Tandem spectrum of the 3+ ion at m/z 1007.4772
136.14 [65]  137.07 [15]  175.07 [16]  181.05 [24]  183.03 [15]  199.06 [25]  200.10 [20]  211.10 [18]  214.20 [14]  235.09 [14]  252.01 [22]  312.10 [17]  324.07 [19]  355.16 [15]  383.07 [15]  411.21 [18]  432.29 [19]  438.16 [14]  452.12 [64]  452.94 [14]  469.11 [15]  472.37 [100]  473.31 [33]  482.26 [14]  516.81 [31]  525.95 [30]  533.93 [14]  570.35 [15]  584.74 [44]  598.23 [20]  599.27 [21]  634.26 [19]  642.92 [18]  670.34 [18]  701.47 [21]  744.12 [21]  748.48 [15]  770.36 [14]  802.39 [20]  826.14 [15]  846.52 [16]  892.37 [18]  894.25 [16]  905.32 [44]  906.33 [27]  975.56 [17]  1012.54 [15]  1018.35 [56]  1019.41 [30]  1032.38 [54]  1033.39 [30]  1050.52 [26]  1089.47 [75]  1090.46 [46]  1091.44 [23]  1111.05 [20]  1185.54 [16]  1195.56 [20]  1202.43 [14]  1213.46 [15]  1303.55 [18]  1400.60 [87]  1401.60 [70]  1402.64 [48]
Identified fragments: none made
Possible sequences: no peptide assigned
Observed mass: 3019.410 Da

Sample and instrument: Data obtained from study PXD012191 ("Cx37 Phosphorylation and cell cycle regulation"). Sample: Mus musculus. Cx37 immunoprecipitated (anti-V5 or anti-Cx37), SDS-PAGE, Coomassie band excised, in-gel trypsin digestion, C18 desalting; nanoLC on 50 cm EASY-Spray C18, positive ESI, Orbitrap Fusion Lumos MS/MS. Recorded for this sample: strain: iRin37-WT (rat insulinoma cell line); material: cells, immunoprecipitated Cx37 gel band; genotype: doxycycline-inducible wild type Cx37; time: 24 h doxycycline induction; extract: Cx37 immunoprecipitation, in-gel trypsin digest. These spectra were measured on Orbitrap Fusion Lumos. Fragments were measured at unit resolution, so match them within 0.5 m/z.